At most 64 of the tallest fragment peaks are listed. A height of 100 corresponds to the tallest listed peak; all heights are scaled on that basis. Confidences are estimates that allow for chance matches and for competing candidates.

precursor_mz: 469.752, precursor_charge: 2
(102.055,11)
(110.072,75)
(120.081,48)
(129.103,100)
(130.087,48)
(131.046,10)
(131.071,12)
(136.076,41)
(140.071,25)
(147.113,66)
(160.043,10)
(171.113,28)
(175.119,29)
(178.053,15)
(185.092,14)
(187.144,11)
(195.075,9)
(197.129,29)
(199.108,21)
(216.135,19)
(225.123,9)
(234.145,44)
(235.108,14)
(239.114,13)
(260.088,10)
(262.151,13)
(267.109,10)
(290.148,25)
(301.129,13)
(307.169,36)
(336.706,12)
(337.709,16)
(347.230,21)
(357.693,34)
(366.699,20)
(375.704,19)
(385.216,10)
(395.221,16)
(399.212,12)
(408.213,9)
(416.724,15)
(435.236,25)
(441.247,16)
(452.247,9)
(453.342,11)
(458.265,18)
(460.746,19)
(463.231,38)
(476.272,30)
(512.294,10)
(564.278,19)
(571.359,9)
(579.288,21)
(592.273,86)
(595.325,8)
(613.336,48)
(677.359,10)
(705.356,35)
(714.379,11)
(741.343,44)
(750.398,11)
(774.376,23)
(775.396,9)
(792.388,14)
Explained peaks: 147.113 [y1 +K] | 234.145 [y2 +S] | 347.230 [y3 +L] | 476.272 [y4 +E] | 613.336 [y5 +H] | 307.169 [y5^2] | 714.379 [y6 +T] | 357.693 [y6^2] | 225.123 [b2 +(pyro)-QL] | 463.231 [b4 +TH] | 592.273 [b5 +E] | 705.356 [b6 +L] | 792.388 [b7 +S] | 129.103 [y1-H2O] | 130.087 [y1-NH3] | 216.135 [y2-H2O] | 458.265 [y4-H2O] | 595.325 [y5-H2O] | 774.376 [b7-H2O] | 197.129 [a2] | 435.236 [a4] | 564.278 [a5] | 677.359 [a6] | 460.746 [precursor-H2O^2] | 239.114 [internal-TH] | 267.109 [internal-HE] | 102.055 [immonium E] | 110.072 [immonium H]
Putative IDs:
1. (pyro)-QLTHELSK: 99%
Modifications: cyclisation to pyroglutamate on the N-terminus
Calculated monoisotopic mass: 937.4869 Da
Share of listed intensity explained: 59%
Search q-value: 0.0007
Protein match: Microtubule cross-linking factor 1 (MTCL1, Q9Y4B5)
Precursor neutral mass: 937.489 Da
Order not fixed by the main ion series: Q1-L2

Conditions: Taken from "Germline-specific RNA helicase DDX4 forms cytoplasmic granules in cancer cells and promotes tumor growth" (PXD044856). The sample under study is from Homo sapiens. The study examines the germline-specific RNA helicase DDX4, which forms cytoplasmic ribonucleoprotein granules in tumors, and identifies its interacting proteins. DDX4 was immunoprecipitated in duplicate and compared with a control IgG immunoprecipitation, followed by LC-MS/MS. Recorded for this sample: treatment: anti-DDX4 immunoprecipitation; extract: immunoprecipitate. Protease: trypsin. Fragment spectra were generated by HCD and measured on LTQ Orbitrap Elite.